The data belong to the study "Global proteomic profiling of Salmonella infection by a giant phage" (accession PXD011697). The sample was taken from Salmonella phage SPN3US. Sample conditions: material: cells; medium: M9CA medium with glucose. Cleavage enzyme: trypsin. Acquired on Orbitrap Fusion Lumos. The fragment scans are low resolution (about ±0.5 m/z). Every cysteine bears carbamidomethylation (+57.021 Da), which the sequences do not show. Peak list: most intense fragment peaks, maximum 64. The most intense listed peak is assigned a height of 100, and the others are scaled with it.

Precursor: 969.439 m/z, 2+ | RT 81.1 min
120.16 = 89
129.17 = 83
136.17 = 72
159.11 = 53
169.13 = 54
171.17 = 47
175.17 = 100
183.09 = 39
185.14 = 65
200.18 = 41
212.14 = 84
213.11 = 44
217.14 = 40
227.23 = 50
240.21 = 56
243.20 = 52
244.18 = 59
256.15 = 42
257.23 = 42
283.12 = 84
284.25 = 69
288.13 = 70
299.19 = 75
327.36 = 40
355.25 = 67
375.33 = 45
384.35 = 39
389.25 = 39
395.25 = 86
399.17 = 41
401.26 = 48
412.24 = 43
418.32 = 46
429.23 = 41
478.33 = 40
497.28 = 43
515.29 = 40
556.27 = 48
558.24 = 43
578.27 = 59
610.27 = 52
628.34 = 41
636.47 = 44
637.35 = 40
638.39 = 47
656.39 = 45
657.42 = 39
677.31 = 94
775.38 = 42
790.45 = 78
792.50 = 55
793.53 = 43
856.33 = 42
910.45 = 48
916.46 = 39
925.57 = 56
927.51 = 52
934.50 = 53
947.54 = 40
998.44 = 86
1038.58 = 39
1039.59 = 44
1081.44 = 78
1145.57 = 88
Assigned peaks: y1 (175.17), y3 (395.25), y5 (638.39), y7 (856.33), y8 (927.51), y9 (998.44), y10 (1145.57), b2-18 (217.14), b3-18 (288.13), b8-18 (775.38), Imm-Y (136.17)
Suggested sequence: FSASASEIFAAAM[Oxidation]QDYGR
Reliability: fairly confident, 90%
Modified residues: oxidation on M13
Matched intensity: 21%